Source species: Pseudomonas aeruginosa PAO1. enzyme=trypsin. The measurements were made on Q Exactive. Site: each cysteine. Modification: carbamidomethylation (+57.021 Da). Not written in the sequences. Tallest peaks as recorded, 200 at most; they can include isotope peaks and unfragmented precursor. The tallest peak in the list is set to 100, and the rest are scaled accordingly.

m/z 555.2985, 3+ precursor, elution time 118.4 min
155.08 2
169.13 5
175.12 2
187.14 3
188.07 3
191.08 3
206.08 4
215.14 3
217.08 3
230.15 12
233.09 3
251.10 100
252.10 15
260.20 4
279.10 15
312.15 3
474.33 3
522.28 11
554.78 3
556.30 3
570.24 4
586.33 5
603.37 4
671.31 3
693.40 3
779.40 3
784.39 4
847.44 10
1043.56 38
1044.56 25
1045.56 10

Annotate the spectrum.
187.14: y3++ | 215.14: internal-LT | 230.15: internal-TK | 251.10: a2 | 252.10: a2 isotope | 260.20: y2 | 279.10: b2 | 312.15: internal-PVD | 474.33: y4 | 522.28: y9++ | 570.24: internal-PVDEE | 586.33: y10++ | 603.37: y5 | 693.40: y12++ | 847.44: y7 | 1043.56: y9 | 1044.56: y9 isotope | 1045.56: y9 2nd isotope

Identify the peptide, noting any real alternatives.
DYLTKPVDEETLLK
Assignment confidence: 99%

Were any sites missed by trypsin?
Missed sites: 0.

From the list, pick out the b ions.
b2.

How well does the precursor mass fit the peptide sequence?
The expected m/z is 555.2978, making the error +1.2 ppm.